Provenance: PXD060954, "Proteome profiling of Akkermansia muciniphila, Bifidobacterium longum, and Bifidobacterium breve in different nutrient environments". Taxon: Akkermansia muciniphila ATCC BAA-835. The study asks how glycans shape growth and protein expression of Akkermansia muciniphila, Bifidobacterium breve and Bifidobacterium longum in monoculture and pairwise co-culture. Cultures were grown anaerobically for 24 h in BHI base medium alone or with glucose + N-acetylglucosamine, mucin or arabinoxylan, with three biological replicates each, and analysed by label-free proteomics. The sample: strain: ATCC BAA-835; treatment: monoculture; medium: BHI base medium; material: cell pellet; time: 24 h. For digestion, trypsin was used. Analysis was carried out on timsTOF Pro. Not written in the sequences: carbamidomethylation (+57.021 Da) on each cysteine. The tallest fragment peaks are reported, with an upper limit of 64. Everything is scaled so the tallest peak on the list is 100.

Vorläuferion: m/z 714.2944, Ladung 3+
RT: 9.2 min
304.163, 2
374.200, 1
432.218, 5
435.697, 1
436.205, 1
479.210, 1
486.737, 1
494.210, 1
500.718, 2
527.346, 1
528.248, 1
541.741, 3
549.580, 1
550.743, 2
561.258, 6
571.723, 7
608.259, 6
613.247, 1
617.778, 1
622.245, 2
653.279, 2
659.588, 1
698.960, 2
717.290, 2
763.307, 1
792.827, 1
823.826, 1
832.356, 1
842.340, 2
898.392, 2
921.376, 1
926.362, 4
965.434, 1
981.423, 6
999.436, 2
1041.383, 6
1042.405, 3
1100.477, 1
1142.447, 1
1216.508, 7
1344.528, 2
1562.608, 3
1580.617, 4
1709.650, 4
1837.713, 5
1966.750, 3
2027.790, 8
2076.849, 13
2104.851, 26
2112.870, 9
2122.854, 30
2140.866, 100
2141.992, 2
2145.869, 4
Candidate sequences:
* IGETHDGSTTTDW[Dioxidation]M[Oxidation]EQER (probable, 90%)
Mods: dioxidation on W13 and oxidation on M14 | Molecular formula: C85H129N25O38S | Monoisotopic mass: 2139.8651 Da | Explained intensity: 62% | Bond coverage: 13 of 17 | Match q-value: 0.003 | From protein: Elongation factor G (fusA, B2UMU2) | Location: 47-64 | Observed mass: 2139.861 Da | Residues whose order the peaks leave open: G2-E3, T4-D6, G7-S8
Assignments: 304.16 y2 +ER, 432.22 y3 +Q, 561.26 y4 +E, 926.36 y6 +W[Dioxidation]M[Oxidation], 1041.38 y7 +D, 1142.45 y8 +T, 571.72 y8++, 622.25 y9++ +T, 1344.53 y10 +T, 921.38 y15++, 2027.79 y17 +GE, 653.28 b6, 898.39 b9 +GST, 999.44 b10 +T, 1100.48 b11 +T, 550.74 b11++, 608.26 b12++ +D, 717.29 b13++ +W[Dioxidation], 1580.62 b14 +M[Oxidation], 1709.65 b15 +E, 1837.71 b16 +Q, 1966.75 b17 +E, 613.25 y9-H2O++, 981.42 b10-H2O, 541.74 b11-H2O++, 1562.61 b14-H2O, 2140.87 parent